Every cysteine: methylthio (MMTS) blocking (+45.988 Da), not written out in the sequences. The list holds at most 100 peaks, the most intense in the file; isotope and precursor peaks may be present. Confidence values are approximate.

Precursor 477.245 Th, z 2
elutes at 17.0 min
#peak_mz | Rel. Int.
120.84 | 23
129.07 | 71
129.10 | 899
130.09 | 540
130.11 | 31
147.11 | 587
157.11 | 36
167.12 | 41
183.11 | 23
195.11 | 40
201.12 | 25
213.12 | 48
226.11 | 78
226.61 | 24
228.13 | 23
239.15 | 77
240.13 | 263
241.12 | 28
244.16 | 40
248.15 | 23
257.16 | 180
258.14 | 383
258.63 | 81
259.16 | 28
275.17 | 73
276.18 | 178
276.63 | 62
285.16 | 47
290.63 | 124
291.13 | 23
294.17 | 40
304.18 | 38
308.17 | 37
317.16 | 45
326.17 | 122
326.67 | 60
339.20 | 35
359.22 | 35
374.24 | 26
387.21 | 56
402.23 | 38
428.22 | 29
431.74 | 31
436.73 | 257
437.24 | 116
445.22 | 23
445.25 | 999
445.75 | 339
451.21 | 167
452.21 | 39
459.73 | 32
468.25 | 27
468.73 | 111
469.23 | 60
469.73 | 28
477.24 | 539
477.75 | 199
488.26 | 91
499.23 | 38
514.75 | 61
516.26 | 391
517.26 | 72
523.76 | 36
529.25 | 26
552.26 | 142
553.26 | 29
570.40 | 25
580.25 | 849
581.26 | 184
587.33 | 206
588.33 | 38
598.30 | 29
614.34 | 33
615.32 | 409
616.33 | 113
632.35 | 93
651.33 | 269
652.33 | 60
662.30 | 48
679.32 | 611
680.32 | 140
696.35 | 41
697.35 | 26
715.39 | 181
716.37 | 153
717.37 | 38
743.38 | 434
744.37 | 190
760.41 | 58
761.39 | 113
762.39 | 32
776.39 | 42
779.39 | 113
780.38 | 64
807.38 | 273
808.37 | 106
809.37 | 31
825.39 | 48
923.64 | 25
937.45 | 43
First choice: RFM(+15.99)EVQK (0.98)
Modified residues: oxidation on M3 | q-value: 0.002 | Precursor neutral mass: 952.475 Da
Fragment annotation: 147.11 y1, 275.17 y2, 374.24 y3, 304.18 b2, 451.21 b3, 580.25 b4, 290.63 b4^2, 679.32 b5, 807.38 b6, 129.10 y1-18, 130.09 y1-17, 257.16 y2-18, 258.14 y2-17, 387.21 b3-64, 516.26 b4-64, 615.32 b5-64, 662.30 b5-17, 743.38 b6-64, 276.18 a2, 552.26 a4, 651.33 a5, 779.39 a6, 445.25 precursor-64^2, 468.25 precursor-18^2, 468.73 precursor-17^2, 477.24 precursor^2, 130.11 y1-18 M+1, 291.13 b4^2 M+1, 445.75 precursor-64^2 M+1, 452.21 b3 M+1, 477.75 precursor^2 M+1, 517.26 b4-64 M+1, 553.26 a4 M+1, 581.26 b4 M+1, 616.33 b5-64 M+1, 652.33 a5 M+1, 680.32 b5 M+1

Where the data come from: Derived from Marchantia polymorpha. The proteins were cleaved with trypsin. Instrument and fragmentation method: Orbitrap Exploris 480, HCD.